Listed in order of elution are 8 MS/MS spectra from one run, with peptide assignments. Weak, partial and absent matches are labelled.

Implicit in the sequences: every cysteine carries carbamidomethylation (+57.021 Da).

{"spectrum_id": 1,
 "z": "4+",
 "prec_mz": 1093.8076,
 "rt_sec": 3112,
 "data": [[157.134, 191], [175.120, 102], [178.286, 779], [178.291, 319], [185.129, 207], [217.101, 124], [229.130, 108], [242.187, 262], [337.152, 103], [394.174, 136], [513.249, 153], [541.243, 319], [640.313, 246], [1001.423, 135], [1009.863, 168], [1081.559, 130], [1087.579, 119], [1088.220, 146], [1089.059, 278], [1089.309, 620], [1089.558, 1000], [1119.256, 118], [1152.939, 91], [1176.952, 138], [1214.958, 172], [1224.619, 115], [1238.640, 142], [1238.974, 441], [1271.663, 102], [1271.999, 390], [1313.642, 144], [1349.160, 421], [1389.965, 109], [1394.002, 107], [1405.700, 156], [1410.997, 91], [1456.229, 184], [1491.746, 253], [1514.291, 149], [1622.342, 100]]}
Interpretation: EPQGFVADATINTPNGVLVASGKHEDM[Oxidation]YTAINELINKLER via the M+1 peak - about even / EPQGFVADATIN[Deamidated]TPNGVLVASGKHEDM[Oxidation]YTAINELINKLER - less likely
Fragment ions (top candidate):
parent-NH3 4+ M+1 1089.558
parent-NH3 4+ 1089.309
y34 3+ M+1 1238.974
y35 3+ M+1 1271.999
b5-H2O 541.243
parent-H2O 4+ 1089.059
b6-H2O 640.313
y33 3+ 1214.958
y27 3+ 1009.863
y27 2+ 1514.291
y34 3+ 1238.640
b4-H2O 394.174
y29 3+ 1081.559
y30 3+ 1119.256
y21 2+ 1224.619
b3-H2O 337.152
y1 175.120
y35 3+ 1271.663
y31 3+ 1152.939

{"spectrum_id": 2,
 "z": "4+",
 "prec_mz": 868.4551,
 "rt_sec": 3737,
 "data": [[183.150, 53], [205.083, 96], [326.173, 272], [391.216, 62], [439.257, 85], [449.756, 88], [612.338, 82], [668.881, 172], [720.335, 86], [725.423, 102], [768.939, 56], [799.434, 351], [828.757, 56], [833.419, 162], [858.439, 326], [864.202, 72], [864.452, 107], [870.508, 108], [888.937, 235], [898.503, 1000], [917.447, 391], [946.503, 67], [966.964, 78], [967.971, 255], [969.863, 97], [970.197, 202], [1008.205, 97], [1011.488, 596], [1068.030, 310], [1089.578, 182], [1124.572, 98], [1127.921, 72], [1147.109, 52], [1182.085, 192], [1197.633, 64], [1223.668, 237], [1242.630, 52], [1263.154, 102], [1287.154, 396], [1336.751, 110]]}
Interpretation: TANDFYIPEDEPFKIIGALPYLYEINLRR - less likely
Fragment ions:
y10 2+ 668.881
y10 1336.751
parent-NH3 4+ M+1 864.452
y11 2+ 725.423
parent-NH3 4+ 864.202

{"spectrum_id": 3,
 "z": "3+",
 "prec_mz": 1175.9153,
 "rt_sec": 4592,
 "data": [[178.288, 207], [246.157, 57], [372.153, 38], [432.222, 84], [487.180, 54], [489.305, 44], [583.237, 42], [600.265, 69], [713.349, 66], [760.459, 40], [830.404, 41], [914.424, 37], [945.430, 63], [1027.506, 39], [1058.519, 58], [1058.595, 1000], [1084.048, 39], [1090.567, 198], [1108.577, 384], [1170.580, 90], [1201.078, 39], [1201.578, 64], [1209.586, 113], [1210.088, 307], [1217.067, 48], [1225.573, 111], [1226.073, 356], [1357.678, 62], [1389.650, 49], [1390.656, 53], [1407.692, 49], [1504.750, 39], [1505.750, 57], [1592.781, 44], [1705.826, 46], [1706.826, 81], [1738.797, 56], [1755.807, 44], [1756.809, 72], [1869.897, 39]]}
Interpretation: no peptide assigned

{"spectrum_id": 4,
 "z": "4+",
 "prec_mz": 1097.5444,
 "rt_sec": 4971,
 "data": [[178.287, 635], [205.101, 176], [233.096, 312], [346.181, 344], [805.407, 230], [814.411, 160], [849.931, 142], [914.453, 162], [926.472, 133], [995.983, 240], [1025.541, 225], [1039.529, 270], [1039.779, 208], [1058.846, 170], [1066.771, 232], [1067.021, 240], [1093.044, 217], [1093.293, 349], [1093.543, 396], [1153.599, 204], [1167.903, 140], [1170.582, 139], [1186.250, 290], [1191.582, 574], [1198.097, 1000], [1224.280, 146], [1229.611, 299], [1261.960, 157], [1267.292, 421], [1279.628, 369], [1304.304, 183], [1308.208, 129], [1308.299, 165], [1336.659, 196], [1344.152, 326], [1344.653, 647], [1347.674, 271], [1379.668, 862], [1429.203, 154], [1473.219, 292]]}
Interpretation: TMLLQN[Deamidated]IAQSIAYNHPDCVLM[Oxidation]VLLIDERPEEVTEMQR - less likely / TMLLQNIAQSIAYN[Deamidated]HPDCVLM[Oxidation]VLLIDERPEEVTEMQR - less likely / TMLLQNIAQSIAYNHPDCVLM[Oxidation]VLLIDERPEEVTEMQR via the M+1 peak - less likely / TMLLQNIAQ[Deamidated]SIAYNHPDCVLMVLLIDERPEEVTEM[Oxidation]QR - less likely
Fragment ions (top candidate):
y22 2+ 1344.653
y30 3+ 1191.582
parent-NH3 4+ M+1 1093.543
parent-NH3 4+ 1093.293
b3 346.181
b2 233.096
y20-H2O 2+ 1229.611
y35 4+ 1039.529
parent-H2O 4+ 1093.044
y35 4+ M+1 1039.779
a2 205.101
y29 3+ 1167.903

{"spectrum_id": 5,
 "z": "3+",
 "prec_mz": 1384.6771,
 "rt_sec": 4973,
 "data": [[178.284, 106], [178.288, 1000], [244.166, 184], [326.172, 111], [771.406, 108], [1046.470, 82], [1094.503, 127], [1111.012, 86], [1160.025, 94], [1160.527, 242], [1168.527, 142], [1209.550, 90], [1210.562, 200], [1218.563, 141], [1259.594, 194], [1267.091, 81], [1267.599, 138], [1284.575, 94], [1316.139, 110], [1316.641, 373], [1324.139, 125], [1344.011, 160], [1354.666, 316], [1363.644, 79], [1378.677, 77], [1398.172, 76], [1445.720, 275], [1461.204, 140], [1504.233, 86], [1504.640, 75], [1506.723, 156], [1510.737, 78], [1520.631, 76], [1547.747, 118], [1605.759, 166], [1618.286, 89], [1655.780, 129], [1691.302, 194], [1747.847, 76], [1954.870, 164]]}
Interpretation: GFPIDQLATDSNYLEVCYILLNGE[Methyl]KPTQEQYDEFK - less likely / GFPIDQLATDSNYLE[Methyl]VCYILLNGEKPTQEQYDEFK - less likely
Fragment ions (top candidate):
y33 3+ 1316.641
b12 1259.594
y28 2+ 1691.302
y27 2+ 1655.780
y25 2+ 1547.747
b7 771.406
y10 1284.575
y24 2+ 1504.233
parent-H2O 3+ 1378.677
y29 2+ 1747.847

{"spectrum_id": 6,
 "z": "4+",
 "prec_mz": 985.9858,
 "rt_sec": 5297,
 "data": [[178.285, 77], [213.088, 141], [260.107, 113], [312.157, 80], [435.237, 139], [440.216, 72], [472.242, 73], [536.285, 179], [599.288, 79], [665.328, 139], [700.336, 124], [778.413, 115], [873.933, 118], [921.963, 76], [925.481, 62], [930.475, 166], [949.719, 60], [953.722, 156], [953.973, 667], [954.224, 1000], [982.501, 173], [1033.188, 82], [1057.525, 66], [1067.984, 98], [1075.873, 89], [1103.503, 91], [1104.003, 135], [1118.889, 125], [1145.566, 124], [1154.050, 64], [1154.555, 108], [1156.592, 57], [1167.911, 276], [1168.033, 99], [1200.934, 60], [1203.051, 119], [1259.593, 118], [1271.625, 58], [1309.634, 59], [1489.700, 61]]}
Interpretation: GAPDVFEQFNTAVQKLEEIQECHLVSGDFDYLLK via the M+1 peak - about even / GAPDVFEQFN[Deamidated]TAVQKLEEIQECHLVSGDFDYLLK - less likely
Fragment ions (top candidate):
y32 4+ M+2 954.224
y32 4+ M+1 953.973
y32 4+ 953.722
y19-H2O 2+ 1145.566
b12-H2O 1259.593
y19 2+ 1154.555
b5 440.216
y9 1057.525
y10 1156.592

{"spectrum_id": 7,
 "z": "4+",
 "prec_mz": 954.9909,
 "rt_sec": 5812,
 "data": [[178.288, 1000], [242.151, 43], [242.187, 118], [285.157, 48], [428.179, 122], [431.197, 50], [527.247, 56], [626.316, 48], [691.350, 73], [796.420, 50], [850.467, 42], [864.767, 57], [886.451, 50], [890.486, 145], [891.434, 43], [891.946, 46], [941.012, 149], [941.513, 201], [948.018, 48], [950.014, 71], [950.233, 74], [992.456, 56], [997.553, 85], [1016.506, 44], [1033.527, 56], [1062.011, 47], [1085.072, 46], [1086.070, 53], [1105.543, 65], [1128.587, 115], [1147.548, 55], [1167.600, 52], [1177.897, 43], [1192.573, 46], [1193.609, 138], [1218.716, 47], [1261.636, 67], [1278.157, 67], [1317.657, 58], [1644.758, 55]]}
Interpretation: ALMDFLAEQQIGIESCLTSNIQTSTVAELAAH[Oxidation]PLK via the M+1 peak - less likely / ALMDFLAEQQIGIESCLTSNIQTSTVAELAAHP[Oxidation]LK via the M+1 peak - less likely / ALM[Oxidation]DFLAEQQIGIESCLTSNIQTSTVAELAAHPLK via the M+1 peak - less likely
Fragment ions (top candidate):
y22 2+ 1193.609
y2-H2O 242.187
parent-H2O 4+ 950.233
b6 691.350
b12 1317.657
b10 1147.548
y32 3+ 1167.600
b4 431.197
b8 891.434

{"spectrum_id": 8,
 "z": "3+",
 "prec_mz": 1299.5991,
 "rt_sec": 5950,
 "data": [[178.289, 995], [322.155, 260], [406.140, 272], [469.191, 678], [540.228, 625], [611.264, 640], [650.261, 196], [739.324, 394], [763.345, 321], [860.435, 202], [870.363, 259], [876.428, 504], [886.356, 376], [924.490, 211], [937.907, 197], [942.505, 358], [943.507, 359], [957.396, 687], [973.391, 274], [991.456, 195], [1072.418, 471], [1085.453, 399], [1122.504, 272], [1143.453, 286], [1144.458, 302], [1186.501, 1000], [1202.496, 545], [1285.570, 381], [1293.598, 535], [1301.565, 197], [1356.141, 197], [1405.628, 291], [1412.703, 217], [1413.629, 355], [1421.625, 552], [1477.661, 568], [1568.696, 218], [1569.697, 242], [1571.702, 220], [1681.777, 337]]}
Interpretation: SGM[Oxidation]NPFLLDSEDVFIDLLTDSGTGAVTQSMQAAMM[Dioxidation]R - about even / SGM[Oxidation]NPFLLDSEDVFIDLLTDSGTGAVTQSMQAAM[Dioxidation]MR - less likely
Fragment ions (top candidate):
y10 1186.501
y8 957.396
y3 469.191
y5 611.264
y4 540.228
b13 1421.625
parent-H2O 3+ 1293.598
b8 876.428
y9 1085.453
y6 739.324
y11 1285.570
y13 1413.629
b15 1681.777
b7 763.345
b4 406.140
y7 870.363
b14 M+1 1569.697
y15 1571.702
b14 1568.696
y18 2+ 937.907
b6 650.261
b9 991.456

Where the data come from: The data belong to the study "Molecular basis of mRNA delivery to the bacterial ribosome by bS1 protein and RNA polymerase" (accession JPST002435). The sample was obtained from Escherichia coli. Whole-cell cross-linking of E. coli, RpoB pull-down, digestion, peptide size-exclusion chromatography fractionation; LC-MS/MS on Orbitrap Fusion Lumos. For digestion, trypsin was used. Instrument: Orbitrap Fusion Lumos; fragmentation: HCD.